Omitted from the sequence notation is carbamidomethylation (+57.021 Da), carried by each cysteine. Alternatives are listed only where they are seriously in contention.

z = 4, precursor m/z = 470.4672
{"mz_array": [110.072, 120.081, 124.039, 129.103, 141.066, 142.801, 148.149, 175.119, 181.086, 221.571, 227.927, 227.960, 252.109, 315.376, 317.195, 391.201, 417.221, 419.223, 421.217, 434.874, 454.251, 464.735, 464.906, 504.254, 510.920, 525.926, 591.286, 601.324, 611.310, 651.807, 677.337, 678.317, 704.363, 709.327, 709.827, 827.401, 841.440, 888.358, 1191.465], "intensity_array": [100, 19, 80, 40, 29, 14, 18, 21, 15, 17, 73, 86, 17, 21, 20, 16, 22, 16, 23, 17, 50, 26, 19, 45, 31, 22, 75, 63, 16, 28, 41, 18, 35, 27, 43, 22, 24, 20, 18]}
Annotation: 175.119 [y1 +R], 417.221 [y3 +QN], 504.254 [y4 +S], 591.286 [y5 +S], 704.363 [y6 +L], 841.440 [y7 +H], 421.217 [y7 2+], 651.807 [y11 2+], 434.874 [y11 3+], 709.327 [y12 2+ +D], 510.920 [y13 3+ +L], 141.066 [b2-CH4SO], 110.072 [imm. H], 709.827 [y12 2+ isotope]
Best match: GM[Oxidation]GSLDAM[Oxidation]DKHLSSQNR (99%)
Modifications: oxidation on M2 and oxidation on M8; Chemical formula: C73H123N25O29S2; Monoisotopic mass: 1877.8360 Da; Precursor error: +2.0 ppm; Backbone bonds with an ion: 9 of 16; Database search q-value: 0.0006; Order not shown by the fragments: G1-S4, A7-K10, Q15-N16

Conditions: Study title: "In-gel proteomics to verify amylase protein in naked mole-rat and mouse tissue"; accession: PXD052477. Organisms in this study: Mus musculus and Heterocephalus glaber. For digestion, trypsin was used. MS2 spectra: HCD, acquired on Orbitrap Exploris 480.